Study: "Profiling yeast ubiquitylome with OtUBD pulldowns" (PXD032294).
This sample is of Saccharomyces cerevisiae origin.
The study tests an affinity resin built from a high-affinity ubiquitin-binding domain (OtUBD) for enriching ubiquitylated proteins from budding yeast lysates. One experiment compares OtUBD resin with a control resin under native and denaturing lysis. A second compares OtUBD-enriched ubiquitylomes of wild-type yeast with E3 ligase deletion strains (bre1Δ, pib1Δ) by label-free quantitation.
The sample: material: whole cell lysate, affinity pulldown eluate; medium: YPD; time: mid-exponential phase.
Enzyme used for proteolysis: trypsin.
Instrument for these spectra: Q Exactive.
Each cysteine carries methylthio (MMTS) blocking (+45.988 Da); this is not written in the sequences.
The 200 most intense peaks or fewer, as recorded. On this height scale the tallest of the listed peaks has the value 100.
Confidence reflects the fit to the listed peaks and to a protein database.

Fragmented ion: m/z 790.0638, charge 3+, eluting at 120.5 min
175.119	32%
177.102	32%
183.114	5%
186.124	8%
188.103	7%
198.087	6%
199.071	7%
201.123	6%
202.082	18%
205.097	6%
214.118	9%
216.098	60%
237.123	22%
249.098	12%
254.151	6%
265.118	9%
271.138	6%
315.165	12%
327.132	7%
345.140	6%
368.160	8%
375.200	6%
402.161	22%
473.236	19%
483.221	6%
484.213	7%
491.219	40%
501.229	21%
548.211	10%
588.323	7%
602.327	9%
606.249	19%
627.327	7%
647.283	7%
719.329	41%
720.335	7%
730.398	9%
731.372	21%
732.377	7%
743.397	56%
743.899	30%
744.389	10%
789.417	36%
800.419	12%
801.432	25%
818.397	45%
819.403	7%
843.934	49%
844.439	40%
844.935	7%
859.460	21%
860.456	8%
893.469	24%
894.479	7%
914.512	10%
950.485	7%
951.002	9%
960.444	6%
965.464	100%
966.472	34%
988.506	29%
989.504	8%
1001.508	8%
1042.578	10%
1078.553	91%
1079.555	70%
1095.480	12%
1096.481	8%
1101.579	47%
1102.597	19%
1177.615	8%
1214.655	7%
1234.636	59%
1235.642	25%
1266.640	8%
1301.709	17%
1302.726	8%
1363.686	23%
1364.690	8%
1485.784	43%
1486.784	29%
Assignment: GFYTNVSNPSSILEKENIAER
Probability correct: 0.99
Calculated mass: 2367.1707 Da; Error: -0.5 ppm; Explained intensity: 36%; Bonds covered: 16 of 20; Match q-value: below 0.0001; From protein: Protein DOP1 (DOP1, Q03921); Protein positions: 567-587; Neutral mass: 2367.170 Da
Fragment ions:
* 175.12 = y1
* 177.10 = a2
* 188.10 = y3^2
* 205.10 = b2
* 315.17 = int. TNV
* 368.16 = b3
* 375.20 = y3
* 501.23 = int. EKEN
* 602.33 = y5
* 731.37 = y6
* 732.38 = y6+i
* 743.40 = y13^2
* 743.90 = y13^2+i
* 800.42 = y14^2
* 843.93 = y15^2
* 844.44 = y15^2+i
* 844.94 = y15^2+2i
* 859.46 = y7
* 860.46 = y7+i
* 893.47 = y16^2
* 950.49 = y17^2
* 988.51 = y8
* 989.50 = y8+i
* 1101.58 = y9
* 1214.66 = y10
* 1301.71 = y11
* 1485.78 = y13
* 1486.78 = y13+i